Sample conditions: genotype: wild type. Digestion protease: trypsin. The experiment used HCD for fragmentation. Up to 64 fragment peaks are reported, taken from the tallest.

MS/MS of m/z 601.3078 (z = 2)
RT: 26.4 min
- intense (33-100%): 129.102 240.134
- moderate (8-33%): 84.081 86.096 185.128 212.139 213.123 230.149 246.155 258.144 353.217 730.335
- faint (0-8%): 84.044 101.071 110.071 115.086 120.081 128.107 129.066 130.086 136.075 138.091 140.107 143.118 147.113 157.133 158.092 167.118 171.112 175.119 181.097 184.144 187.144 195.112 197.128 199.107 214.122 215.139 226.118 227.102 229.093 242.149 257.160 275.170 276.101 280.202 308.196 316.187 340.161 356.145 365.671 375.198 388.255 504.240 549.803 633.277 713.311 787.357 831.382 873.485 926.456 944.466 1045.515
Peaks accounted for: y1 +R = 175.12; y2 +A = 246.16; y3 +E = 375.20; y4 +E = 504.24; y5 +E = 633.28; y6 +P = 730.34; y6^2 = 365.67; y7 +T = 831.38; y8 +L = 944.47; y9 +T = 1045.52; b2 +[Carbamidomethyl]-VT = 258.14; y1-NH3 = 158.09; y6-NH3 = 713.31; y8-H2O = 926.46; b2-H2O = 240.13; b3-H2O = 353.22; a1 = 129.10; a2 = 230.15; internal TP-CO = 171.11; internal TP-H2O = 181.10; internal TL-CO = 187.14; internal TL-H2O = 197.13; internal TP = 199.11; internal TL = 215.14; internal PE = 227.10; internal TLT = 316.19; internal PEE = 356.15; immonium E-H2O = 84.04; immonium L/I = 86.10
Assignment: [Carbamidomethyl]-VTLTPEEEAR
Estimated confidence: fairly high
PTMs: carbamidomethylation on the N-terminus
Calculated mass: 1200.5986 Da
Share of listed intensity explained: 66%
Neutral mass: 1200.601 Da
Residues the ladder does not order: none